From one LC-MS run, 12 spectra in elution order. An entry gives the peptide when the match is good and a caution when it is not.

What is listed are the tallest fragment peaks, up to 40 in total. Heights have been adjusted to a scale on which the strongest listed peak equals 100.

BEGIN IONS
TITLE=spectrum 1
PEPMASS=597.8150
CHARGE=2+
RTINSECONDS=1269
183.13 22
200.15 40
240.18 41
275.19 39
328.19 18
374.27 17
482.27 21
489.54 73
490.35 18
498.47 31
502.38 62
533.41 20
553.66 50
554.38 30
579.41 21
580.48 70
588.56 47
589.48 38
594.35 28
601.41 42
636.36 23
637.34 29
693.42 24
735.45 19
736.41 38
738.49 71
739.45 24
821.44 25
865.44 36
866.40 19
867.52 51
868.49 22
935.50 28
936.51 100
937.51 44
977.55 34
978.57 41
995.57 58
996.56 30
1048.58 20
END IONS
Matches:
* AQQEHVGAVGAK: 0.99
Annotation: b2-NH3 at 183.13, b2 at 200.15, y3 at 275.19, b3 at 328.19, y4 at 374.27, y10²⁺ at 498.47, y6 at 502.38, prec-H2O²⁺ at 588.56, b5 at 594.35, y7 at 601.41, b6 at 693.42, y8 at 738.49, y8 isotope at 739.45, b8 at 821.44, y9 at 867.52, y9 isotope at 868.49, b10 at 977.55, y10 at 995.57, y10 isotope at 996.56, b11 at 1048.58

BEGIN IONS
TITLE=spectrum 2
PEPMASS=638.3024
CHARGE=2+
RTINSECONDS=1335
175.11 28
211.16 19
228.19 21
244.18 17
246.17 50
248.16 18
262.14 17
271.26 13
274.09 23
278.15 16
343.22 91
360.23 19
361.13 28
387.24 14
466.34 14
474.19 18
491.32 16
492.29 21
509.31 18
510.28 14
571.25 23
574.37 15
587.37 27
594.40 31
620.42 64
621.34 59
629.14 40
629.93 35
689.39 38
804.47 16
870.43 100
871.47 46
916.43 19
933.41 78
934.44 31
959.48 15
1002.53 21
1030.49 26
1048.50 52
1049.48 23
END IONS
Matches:
* ARN[+0.9840]EDSIENAR: 0.99
Annotation: y1 at 175.11, b2-NH3 at 211.16, b2 at 228.19, y2 at 246.17, b3 at 343.22, y3 at 360.23, b5 at 587.37, prec-H2O²⁺ at 629.14, y6 at 689.39, y7 at 804.47, b8 at 916.43, y8 at 933.41, y8 isotope at 934.44, a9 at 1002.53, b9 at 1030.49, y9 at 1048.50, y9 isotope at 1049.48

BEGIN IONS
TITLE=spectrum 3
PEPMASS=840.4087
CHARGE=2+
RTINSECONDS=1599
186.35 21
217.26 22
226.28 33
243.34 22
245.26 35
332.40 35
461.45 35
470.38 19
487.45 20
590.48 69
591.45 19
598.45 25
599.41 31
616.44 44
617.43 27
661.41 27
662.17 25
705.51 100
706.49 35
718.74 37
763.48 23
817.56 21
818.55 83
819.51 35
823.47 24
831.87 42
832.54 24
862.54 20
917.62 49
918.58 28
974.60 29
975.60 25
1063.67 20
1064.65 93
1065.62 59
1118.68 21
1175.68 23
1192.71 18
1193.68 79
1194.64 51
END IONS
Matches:
* DENKEFVLN[+0.9840]EEGKK: 0.95
Annotation: a2 at 217.26, b2 at 245.26, y3 at 332.40, y4 at 461.45, b4-NH3 at 470.38, b4 at 487.45, y5 at 590.48, y5 isotope at 591.45, b5-H2O at 598.45, b5-NH3 at 599.41, b5 at 616.44, y11²⁺ at 661.41, y6 at 705.51, y6 isotope at 706.49, y12²⁺ at 718.74, b6 at 763.48, y7 at 818.55, y7 isotope at 819.51, prec-H2O²⁺ at 831.87, b7 at 862.54, y8 at 917.62, y8 isotope at 918.58, y9 at 1064.65, y9 isotope at 1065.62, y10-H2O at 1175.68, y10 at 1193.68, y10 isotope at 1194.64

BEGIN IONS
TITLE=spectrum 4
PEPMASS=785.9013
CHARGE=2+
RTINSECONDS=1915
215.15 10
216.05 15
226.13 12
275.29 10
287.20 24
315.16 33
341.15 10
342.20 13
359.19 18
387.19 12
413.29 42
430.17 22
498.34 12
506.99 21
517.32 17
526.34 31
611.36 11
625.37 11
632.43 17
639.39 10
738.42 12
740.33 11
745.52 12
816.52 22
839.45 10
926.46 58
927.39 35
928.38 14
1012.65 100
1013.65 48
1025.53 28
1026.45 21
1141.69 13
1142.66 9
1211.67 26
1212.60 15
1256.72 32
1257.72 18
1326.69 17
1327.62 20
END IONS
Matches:
* [+43.0058]-GDVDEPVAIDEIKK: 0.85
Annotation: b2 at 216.05, y2 at 275.29, a3 at 287.20, b3 at 315.16, b4 at 430.17, y9²⁺ at 506.99, y4 at 517.32, y5 at 632.43, y6 at 745.52, y7 at 816.52, y9 at 1012.65, y9 isotope at 1013.65, y10 at 1141.69, y10 isotope at 1142.66, y11 at 1256.72, y11 isotope at 1257.72

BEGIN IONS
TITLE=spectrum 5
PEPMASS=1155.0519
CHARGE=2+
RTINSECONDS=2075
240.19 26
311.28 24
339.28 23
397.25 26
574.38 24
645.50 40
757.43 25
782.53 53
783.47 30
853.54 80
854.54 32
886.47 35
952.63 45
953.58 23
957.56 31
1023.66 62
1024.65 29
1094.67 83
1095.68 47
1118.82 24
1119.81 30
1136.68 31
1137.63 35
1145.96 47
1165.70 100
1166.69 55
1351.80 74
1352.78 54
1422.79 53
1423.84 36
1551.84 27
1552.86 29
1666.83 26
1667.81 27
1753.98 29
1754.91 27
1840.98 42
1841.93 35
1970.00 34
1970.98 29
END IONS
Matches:
* APAVESSDEAWAAAVAHANAVDR isolated at M+1: 0.99
Annotation: b3 at 240.19, a4 at 311.28, b4 at 339.28, y5 at 574.38, y6 at 645.50, b8 at 757.43, y7 at 782.53, y7 isotope at 783.47, y8 at 853.54, y8 isotope at 854.54, b9 at 886.47, y9 at 952.63, y9 isotope at 953.58, b10 at 957.56, y10 at 1023.66, y10 isotope at 1024.65, y11 at 1094.67, y11 isotope at 1095.68, prec-H2O²⁺ at 1145.96, y12 at 1165.70, y12 isotope at 1166.69, y13 at 1351.80, y13 isotope at 1352.78, y14 at 1422.79, y14 isotope at 1423.84, y15 at 1551.84, y15 isotope at 1552.86, y16 at 1666.83, y16 isotope at 1667.81, y17 at 1753.98, y17 isotope at 1754.91, y18 at 1840.98, y18 isotope at 1841.93, y19 at 1970.00, y19 isotope at 1970.98

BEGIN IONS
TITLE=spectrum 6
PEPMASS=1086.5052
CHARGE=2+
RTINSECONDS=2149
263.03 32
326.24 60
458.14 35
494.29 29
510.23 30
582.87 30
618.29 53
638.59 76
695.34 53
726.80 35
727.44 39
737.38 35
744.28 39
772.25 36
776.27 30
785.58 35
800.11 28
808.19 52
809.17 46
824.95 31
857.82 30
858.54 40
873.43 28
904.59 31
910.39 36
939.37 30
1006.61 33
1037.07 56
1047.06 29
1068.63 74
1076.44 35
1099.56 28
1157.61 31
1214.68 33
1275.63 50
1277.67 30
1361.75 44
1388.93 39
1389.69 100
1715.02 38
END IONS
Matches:
* VYAGN[+0.9840]EHPHAAQLPEVYEF: 0.90
Annotation: b2 at 263.03, y3 at 458.14, b6-NH3 at 618.29, b13²⁺ at 695.34, b7 at 772.25, b9 at 1006.61, y18²⁺ at 1037.07, b13 at 1389.69, b16 at 1715.02

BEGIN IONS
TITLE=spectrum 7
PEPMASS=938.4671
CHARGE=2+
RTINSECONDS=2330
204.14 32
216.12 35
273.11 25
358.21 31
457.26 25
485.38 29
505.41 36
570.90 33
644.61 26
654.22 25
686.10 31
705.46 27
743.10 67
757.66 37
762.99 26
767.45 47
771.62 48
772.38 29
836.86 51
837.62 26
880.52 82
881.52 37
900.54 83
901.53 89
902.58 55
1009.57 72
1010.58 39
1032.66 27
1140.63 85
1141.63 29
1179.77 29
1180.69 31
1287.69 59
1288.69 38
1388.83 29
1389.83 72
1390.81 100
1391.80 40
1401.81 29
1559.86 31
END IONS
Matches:
* KGQNPELIEMFNTGLAN: 0.99
Annotation: y2 at 204.14, y5-H2O at 457.26, b9²⁺ at 505.41, b10²⁺ at 570.90, b11²⁺ at 644.61, b6 at 654.22, b7 at 767.45, b8 at 880.52, b8 isotope at 881.52, b9 at 1009.57, b9 isotope at 1010.58, b10 at 1140.63, b10 isotope at 1141.63, b11 at 1287.69, b11 isotope at 1288.69, b12 at 1401.81, b14 at 1559.86

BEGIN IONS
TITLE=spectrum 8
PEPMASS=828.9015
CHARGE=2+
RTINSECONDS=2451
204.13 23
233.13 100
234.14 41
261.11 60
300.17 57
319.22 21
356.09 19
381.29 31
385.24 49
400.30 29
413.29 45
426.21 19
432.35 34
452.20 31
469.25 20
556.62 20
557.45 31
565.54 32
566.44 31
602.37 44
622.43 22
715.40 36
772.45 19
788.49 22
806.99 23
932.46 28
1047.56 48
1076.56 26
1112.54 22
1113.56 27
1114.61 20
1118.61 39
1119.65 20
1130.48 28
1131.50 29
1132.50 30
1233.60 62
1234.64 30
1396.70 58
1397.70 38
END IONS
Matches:
* LFYDADCNLGLLDGK: 0.99
Annotation: y2 at 204.13, a2 at 233.13, b2 at 261.11, y3 at 319.22, y4 at 432.35, y6 at 602.37, y7 at 715.40, y14²⁺ at 772.45, y9 at 932.46, y10 at 1047.56, b10 at 1112.54, y11 at 1118.61, y11 isotope at 1119.65, y12 at 1233.60, y12 isotope at 1234.64, y13 at 1396.70, y13 isotope at 1397.70

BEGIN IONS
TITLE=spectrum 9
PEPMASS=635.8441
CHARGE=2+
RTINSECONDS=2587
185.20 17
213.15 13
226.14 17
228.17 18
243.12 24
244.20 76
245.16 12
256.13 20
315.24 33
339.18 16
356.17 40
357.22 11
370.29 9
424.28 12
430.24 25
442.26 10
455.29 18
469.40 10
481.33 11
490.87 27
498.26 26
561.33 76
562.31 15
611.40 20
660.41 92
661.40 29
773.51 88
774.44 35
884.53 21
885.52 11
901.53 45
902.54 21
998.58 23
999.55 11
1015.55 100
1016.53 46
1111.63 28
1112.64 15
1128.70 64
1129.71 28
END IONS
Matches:
* [+43.0058]-VLNQLVMDAPK: 0.70
Annotation: y2-H2O at 226.14, a2 at 228.17, y2 at 244.20, b2 at 256.13, y3 at 315.24, b3 at 370.29, y4 at 430.24, y8-H2O²⁺ at 442.26, b4-NH3 at 481.33, b4 at 498.26, y5 at 561.33, y5 isotope at 562.31, b5 at 611.40, y6 at 660.41, y6 isotope at 661.40, y7 at 773.51, y7 isotope at 774.44, y8-NH3 at 884.53, y8-NH3 isotope at 885.52, y8 at 901.53, y8 isotope at 902.54, y9-NH3 at 998.58, y9-NH3 isotope at 999.55, y9 at 1015.55, y9 isotope at 1016.53, y10-NH3 at 1111.63, y10-NH3 isotope at 1112.64, y10 at 1128.70, y10 isotope at 1129.71

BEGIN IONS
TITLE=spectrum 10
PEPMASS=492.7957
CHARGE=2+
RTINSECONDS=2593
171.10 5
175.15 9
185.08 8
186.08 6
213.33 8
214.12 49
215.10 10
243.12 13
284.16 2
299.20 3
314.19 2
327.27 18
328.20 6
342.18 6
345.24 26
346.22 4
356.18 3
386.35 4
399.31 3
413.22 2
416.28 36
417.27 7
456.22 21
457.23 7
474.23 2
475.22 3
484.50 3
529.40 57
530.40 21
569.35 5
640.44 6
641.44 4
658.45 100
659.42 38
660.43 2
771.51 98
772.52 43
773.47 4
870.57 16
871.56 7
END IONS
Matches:
* [+43.0058]-AVLELAGIR: 0.80
Annotation: y1 at 175.15, b2 at 214.12, a3 at 299.20, b3 at 327.27, y3 at 345.24, y7²⁺ at 386.35, y4-NH3 at 399.31, y4 at 416.28, y4 isotope at 417.27, b4 at 456.22, b4 isotope at 457.23, y5 at 529.40, y5 isotope at 530.40, b5 at 569.35, y6 at 658.45, y6 isotope at 659.42, y7 at 771.51, y7 isotope at 772.52, y8 at 870.57, y8 isotope at 871.56

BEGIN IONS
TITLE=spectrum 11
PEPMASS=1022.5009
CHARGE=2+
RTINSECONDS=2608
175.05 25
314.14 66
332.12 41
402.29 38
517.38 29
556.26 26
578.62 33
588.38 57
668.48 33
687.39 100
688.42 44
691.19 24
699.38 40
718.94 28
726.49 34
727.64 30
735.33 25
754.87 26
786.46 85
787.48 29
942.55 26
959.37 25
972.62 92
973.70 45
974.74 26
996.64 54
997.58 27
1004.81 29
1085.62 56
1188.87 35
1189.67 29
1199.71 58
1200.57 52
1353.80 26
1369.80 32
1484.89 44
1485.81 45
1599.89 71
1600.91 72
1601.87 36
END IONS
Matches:
* DESIDN[+0.9840]GLNLWVVADNIR: 0.95
Annotation: y1 at 175.05, b3-H2O at 314.14, b3 at 332.12, y3 at 402.29, y4 at 517.38, y5 at 588.38, y6 at 687.39, y6 isotope at 688.42, y7 at 786.46, y7 isotope at 787.48, b9-NH3 at 942.55, b9 at 959.37, y8 at 972.62, y8 isotope at 973.70, y9 at 1085.62, y10 at 1199.71, y10 isotope at 1200.57, y12 at 1369.80, y13 at 1484.89, y13 isotope at 1485.81, y14 at 1599.89, y14 isotope at 1600.91

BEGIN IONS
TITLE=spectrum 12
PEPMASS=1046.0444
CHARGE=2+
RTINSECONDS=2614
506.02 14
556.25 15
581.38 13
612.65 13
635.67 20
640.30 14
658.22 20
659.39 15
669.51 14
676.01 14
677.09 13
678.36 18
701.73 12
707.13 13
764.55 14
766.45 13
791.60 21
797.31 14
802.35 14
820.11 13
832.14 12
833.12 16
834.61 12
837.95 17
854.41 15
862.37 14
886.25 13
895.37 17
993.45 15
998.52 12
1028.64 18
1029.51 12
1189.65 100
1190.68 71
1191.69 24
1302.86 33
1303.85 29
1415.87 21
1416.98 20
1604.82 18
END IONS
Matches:
* TAN[+0.9840]EAGMIIPVVITVYQDR: 0.55
Annotation: y4 at 581.38, b7-H2O at 658.22, y14²⁺ at 802.35, y15²⁺ at 837.95, y8 at 993.45, y10 at 1189.65, y10 isotope at 1190.68, y11 at 1302.86, y11 isotope at 1303.85, y12 at 1415.87, y12 isotope at 1416.98

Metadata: An anaerobic enrichment culture dominated by Acetobacterium wieringae (with a minor Comamonas sp.) was grown on H2/bicarbonate with or without isoprene to find proteins involved in isoprene reduction to methylbutene. Label-free comparative metaproteomics of replicate cultures from both conditions was combined with metagenome-assembled genomes. Experimental condition: organism: enrichment culture (Acetobacterium wieringae and Comamonas sp.); material: cells; medium: H2/bicarbonate minimal medium; treatment: isoprene; time: 10 days. Cleavage enzyme: trypsin. Fragmentation: HCD; instrument: Orbitrap Fusion Lumos. Fragments were measured at unit resolution, so match them within 0.5 m/z.